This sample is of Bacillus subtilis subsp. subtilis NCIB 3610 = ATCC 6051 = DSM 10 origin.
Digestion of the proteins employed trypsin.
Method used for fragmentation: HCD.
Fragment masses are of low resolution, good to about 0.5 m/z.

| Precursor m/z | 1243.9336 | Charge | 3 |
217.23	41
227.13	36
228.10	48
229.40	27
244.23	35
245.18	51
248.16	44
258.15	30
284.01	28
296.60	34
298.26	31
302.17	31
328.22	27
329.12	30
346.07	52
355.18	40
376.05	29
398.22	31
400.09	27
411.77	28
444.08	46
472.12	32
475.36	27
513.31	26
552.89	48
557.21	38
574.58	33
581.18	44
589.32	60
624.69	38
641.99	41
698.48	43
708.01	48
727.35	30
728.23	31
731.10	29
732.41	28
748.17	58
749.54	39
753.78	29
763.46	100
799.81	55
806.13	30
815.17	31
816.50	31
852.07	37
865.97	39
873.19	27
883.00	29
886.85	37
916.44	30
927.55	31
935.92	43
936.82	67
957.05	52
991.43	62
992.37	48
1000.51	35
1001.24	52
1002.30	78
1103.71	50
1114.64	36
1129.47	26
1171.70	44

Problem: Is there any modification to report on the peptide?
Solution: No, none.

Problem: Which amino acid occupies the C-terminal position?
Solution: K, lysine.

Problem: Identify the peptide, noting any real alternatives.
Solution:
1) AWWHFDFLENLDGVEPFTPEQGIQFHNVQTK: 99%

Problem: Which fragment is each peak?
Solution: y2 at 248.16; b2 at 258.15; y3 at 376.05; b3 at 444.08; y4 at 475.36; b4 at 581.18; y5 at 589.32; b5 at 728.23; b13++ at 816.50; b14++ at 865.97; y7 at 873.19; y16++ at 935.92; y17++ at 1000.51; y9 at 1114.64; y10 at 1171.70

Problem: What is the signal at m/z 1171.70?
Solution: The peak at m/z 1171.70 is the ion y10, which here means the last 10 residues (GIQFHNVQTK), charge 1+.

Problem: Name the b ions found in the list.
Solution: b2, b3, b4, b5, b13 and b14.